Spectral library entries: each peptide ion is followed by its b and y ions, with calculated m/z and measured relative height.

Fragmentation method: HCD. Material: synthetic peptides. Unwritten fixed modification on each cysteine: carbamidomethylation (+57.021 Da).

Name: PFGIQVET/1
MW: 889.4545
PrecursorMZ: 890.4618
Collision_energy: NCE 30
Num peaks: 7
245.128 27 b2
302.150 100 b3
415.234 56 b4
476.235 9 y4
543.293 86 b5
642.361 48 b6
771.404 22 b7

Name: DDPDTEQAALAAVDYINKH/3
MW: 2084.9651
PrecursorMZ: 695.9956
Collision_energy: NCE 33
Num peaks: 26
156.077 100 y1
231.061 9 b2
284.172 4 y2
328.114 3 b3
337.685 7 y5 2+
395.198 5 y6 2+
398.215 12 y3
444.732 7 y7 2+
480.251 6 y8 2+
511.299 6 y4
515.769 4 y9 2+
572.311 4 y10 2+
607.830 2 y11 2+
643.349 5 y12 2+
674.362 12 y5
707.378 5 y13 2+
771.899 5 y14 2+
789.389 23 y6
822.423 4 y15 2+
879.936 6 y16 2+
888.457 14 y7
928.463 5 y17 2+
959.495 18 y8
1030.532 18 y9
1143.616 8 y10
1214.653 6 y11

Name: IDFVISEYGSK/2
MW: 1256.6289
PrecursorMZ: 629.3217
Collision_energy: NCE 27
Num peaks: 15
147.113 2 y1
229.118 33 b2
234.145 2 y2
291.166 5 y3
376.187 43 b3
454.230 8 y4
475.255 21 b4
515.266 5 y9 2+
583.272 6 y5
588.339 3 b5
670.304 55 y6
783.388 100 y7
882.457 36 y8
1029.525 42 y9
1144.552 24 y10

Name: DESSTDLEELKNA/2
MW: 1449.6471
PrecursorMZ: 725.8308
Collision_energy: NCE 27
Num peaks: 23
204.098 38 y2
245.077 100 b2
332.109 32 b3
332.193 61 y3
419.141 4 b4
445.277 28 y4
516.764 1 y9 2+
520.189 3 b5
574.320 21 y5
603.796 3 y11 2+
624.286 2 b11 2+
635.216 12 b6
668.317 3 y12 2+
681.307 4 b12 2+
703.362 25 y6
748.300 7 b7
816.446 18 y7
877.342 8 b8
931.473 22 y8
1006.385 11 b9
1032.521 24 y9
1119.553 26 y10
1206.585 32 y11